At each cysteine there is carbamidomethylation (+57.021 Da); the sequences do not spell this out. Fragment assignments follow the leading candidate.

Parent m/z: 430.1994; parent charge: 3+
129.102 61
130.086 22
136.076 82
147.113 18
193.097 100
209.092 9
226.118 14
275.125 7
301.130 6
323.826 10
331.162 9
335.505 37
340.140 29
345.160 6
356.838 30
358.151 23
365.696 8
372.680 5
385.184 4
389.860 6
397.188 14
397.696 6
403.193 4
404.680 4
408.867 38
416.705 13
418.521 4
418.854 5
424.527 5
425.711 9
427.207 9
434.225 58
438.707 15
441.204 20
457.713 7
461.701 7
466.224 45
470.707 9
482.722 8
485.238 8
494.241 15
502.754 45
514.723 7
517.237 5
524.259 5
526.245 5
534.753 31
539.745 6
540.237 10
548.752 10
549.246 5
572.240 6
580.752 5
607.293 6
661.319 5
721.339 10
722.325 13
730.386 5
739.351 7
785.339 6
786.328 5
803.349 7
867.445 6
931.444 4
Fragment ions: y_1-18 = 129.102 | y_1-17 = 130.086 | imm Y = 136.076 | y_1 = 147.113 | a_2 = 193.097 | internal-HH = 275.125 | internal-YH = 301.130 | b_3-18 = 340.140 | y_8^3+ = 356.838 | b_3 = 358.151 | y_6-64^2+ = 365.696 | y_6^2+ = 397.696 | p-64^3+ = 408.867 | p-17^3+ = 424.527 | y_7-64^2+ = 434.225 | b_7^2+ = 441.204 | y_7-17^2+ = 457.713 | y_7^2+ = 466.224 | y_8-64^2+ = 502.754 | b_8^2+ = 514.723 | internal-HRTE = 524.259 | y_8-17^2+ = 526.245 | y_8^2+ = 534.753 | y_6-64 = 730.386 | y_7-64 = 867.445 | y_7 = 931.444
Possible identities:
1. GYHHRTEM(ox)NK [almost certain]
Modified residues: oxidation on M8
Theoretical neutral mass: 1287.5779 Da
Cleavages seen: 6 of 9
Organism: Trichoplusia ni
Neutral mass: 1287.576 Da
Order taken from the database: G1-Y2, R5-E7

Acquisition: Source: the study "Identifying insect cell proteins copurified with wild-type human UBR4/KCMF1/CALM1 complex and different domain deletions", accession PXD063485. Source organism: Trichoplusia ni. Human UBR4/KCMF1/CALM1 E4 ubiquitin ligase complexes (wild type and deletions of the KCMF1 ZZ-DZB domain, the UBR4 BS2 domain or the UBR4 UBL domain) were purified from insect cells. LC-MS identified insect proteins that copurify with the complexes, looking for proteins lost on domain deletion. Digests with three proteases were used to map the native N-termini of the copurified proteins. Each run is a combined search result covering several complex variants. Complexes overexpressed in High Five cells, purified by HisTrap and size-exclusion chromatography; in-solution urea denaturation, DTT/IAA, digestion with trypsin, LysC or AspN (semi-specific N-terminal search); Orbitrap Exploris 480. The sample: strain: High Five cells; material: purified recombinant human UBR4/KCMF1/CALM1 complex with copurified insect proteins; extract: HisTrap affinity and size-exclusion purification. Digestion: trypsin. The spectra come from Orbitrap Exploris 480, and fragmentation was by HCD.